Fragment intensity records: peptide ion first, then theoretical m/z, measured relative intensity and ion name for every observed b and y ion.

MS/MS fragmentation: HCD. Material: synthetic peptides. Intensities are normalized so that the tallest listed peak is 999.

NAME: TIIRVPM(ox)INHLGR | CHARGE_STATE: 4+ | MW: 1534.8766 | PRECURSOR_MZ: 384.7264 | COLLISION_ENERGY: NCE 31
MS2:
175.119   464 = y1
215.139   205 = b2
232.140   497 = y2
241.645   380 = y4++
298.667   167 = y5++
345.224   850 = y3
355.209   120 = y6++
403.561   103 = y10+++
414.244   999 = b7++
428.727   29 = y7++
435.588   463 = b11+++
441.256   824 = y11+++
477.253   140 = y8++
478.950   155 = y12+++
482.283   819 = y4
526.787   32 = y9++
596.326   735 = y5
596.337   735 = b10++
604.838   61 = y10++
709.410   169 = y6

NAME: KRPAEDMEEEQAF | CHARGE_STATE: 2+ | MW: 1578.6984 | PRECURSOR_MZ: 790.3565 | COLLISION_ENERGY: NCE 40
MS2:
166.086   999 = y1
237.123   259 = y2
285.203   416 = b2
349.185   172 = b6++
365.182   15 = y3
414.705   113 = b7++
453.293   69 = b4
479.227   184 = b8++
543.748   168 = b9++
582.336   193 = b5
608.269   72 = b10++
672.298   20 = b11++
697.363   928 = b6
707.817   9 = b12++
828.403   253 = b7
957.446   405 = b8
1086.488   322 = b9
1215.531   161 = b10
1343.590   10 = b11

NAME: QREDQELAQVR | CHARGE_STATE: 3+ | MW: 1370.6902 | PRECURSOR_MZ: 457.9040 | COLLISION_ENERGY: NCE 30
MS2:
175.119   121 = y1
201.627   4 = y3++
237.145   23 = y4++
265.122   21 = b4++
274.187   98 = y2
285.167   23 = b2
293.687   26 = y5++
329.151   57 = b5++
393.672   49 = b6++
402.246   281 = y3
414.210   19 = b3
450.215   4 = b7++
473.283   999 = y4
529.237   281 = b4
586.367   465 = y5
657.295   212 = b5
715.410   128 = y6
786.338   380 = b6
899.422   22 = b7
970.459   5 = b8

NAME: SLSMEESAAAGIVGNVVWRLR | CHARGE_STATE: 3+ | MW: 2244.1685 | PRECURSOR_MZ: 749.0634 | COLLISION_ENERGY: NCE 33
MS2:
175.119   160 = y1
201.123   392 = b2
288.155   238 = b3
288.203   36 = y2
549.830   47 = y9++
606.372   35 = y10++
634.883   182 = y11++
670.401   237 = y12++
705.920   291 = y13++
741.439   237 = y14++
784.955   675 = y15++
849.476   715 = y16++
913.997   855 = y17++
979.517   348 = y18++
1023.033   999 = y19++
1098.653   70 = y9
1268.759   36 = y11

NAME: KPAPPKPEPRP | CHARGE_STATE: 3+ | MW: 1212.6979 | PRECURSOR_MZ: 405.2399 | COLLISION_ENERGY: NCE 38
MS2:
116.071   47 = y1
226.155   444 = b2
272.172   175 = y2
297.192   144 = b3
298.164   90 = y5++
362.211   58 = y6++
369.224   999 = y3
394.245   170 = b4
410.737   186 = y7++
459.264   490 = y8++
491.298   23 = b5
494.782   19 = y9++
498.267   172 = y4
595.320   839 = y5
619.393   14 = b6
723.415   120 = y6
820.468   411 = y7
917.520   101 = y8
988.557   16 = y9